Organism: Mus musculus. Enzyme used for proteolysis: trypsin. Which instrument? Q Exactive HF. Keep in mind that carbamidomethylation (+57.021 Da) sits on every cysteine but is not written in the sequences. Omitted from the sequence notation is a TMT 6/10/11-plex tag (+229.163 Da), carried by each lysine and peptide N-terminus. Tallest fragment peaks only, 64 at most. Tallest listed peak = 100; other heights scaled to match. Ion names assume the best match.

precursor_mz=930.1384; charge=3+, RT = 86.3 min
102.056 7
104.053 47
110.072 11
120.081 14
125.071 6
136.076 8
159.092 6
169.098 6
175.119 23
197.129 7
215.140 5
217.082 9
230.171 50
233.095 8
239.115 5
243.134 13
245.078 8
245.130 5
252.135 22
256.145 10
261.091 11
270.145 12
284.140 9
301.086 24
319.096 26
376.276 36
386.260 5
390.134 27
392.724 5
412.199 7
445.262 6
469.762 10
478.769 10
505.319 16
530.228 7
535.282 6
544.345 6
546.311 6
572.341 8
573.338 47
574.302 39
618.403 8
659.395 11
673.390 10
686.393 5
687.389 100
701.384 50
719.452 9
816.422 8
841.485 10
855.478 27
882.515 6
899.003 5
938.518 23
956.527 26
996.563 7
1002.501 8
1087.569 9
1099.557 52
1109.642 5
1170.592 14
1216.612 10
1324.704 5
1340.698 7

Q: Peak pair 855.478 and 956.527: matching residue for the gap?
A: The observed gap, 101.049, agrees with the residue mass of threonine (T), 101.048.

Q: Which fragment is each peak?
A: 175.119 -> y1 +R | 573.338 -> y5 | 816.422 -> y7 +QD | 1002.501 -> y8 +W | 1099.557 -> y9 +P | 1170.592 -> y10 +A | 1340.698 -> y12 +GL | 445.262 -> b2 +SQ | 574.302 -> b3 +E | 687.389 -> b4 +L | 855.478 -> b6 +PA | 956.527 -> b7 +T | 1087.569 -> b8 +M | 1216.612 -> b9 +E | 938.518 -> b7-H2O | 546.311 -> a3 | 659.395 -> a4 | 169.098 -> internal PA | 215.140 -> internal EL-CO | 233.095 -> internal TM | 243.134 -> internal EL | 252.135 -> internal PAT-H2O | 256.145 -> internal PW-CO | 261.091 -> internal ME | 270.145 -> internal PAT | 284.140 -> internal PW | 412.199 -> internal PWQ | 530.228 -> internal PATME | 102.056 -> immonium E | 104.053 -> immonium M | 159.092 -> immonium W | 230.171 -> intact tag

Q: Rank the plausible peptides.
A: SQELPATMEMTGLAPWQDGVLER
Assignment confidence: high, 99%

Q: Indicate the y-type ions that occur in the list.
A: y1, y5, y7, y8, y9, y10 and y12.

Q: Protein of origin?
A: F-box only protein 40 (Fbxo40, P62932), residues 276 to 298.